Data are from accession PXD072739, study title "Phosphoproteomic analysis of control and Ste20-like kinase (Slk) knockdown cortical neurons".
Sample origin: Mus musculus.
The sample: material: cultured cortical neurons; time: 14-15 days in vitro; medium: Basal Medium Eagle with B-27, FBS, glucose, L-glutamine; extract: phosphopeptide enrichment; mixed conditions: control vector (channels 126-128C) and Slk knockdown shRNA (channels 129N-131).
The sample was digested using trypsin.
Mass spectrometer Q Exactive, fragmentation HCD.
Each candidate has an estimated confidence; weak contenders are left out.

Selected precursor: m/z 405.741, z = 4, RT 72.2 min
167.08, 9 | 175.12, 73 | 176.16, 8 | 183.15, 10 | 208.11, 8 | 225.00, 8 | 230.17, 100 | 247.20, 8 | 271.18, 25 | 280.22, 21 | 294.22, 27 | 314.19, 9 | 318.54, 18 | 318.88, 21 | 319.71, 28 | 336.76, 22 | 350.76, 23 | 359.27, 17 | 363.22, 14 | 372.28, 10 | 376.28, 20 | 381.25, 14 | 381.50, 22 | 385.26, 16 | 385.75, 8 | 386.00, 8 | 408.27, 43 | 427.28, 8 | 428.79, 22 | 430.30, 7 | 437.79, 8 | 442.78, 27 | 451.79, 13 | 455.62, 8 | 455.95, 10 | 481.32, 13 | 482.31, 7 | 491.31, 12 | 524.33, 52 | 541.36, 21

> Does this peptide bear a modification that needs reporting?
Yes. Present: a TMT 6/10/11-plex tag on the N-terminus, a TMT 6/10/11-plex tag on K1 and phosphorylation on S4.

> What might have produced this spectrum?
[TMT6plex]-K[TMT6plex]IDS[Phospho]PPIRR
Chance of being right: 0.99
Alternative assignments: n/a

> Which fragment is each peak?
y1	175.12
cleaved tag	230.17
y4²⁺	271.18
b1²⁺	294.22
y2-NH3	314.19
y5²⁺	319.71
b2²⁺	350.76
prec-H3PO4⁴⁺	381.25
prec-H3PO4⁴⁺ isotope	381.50
b3²⁺	408.27
y3-NH3	427.28
b4-H3PO4²⁺	442.78
b5-H3PO4²⁺	491.31
y4-NH3	524.33
y4	541.36

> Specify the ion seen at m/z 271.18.
The peak at m/z 271.18 is the ion y4²⁺, which here means the last 4 residues (PIRR), charge 2+.

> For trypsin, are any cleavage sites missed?
The peptide has 2, after K1 and R8.

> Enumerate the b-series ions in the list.
b1, b2 and b3.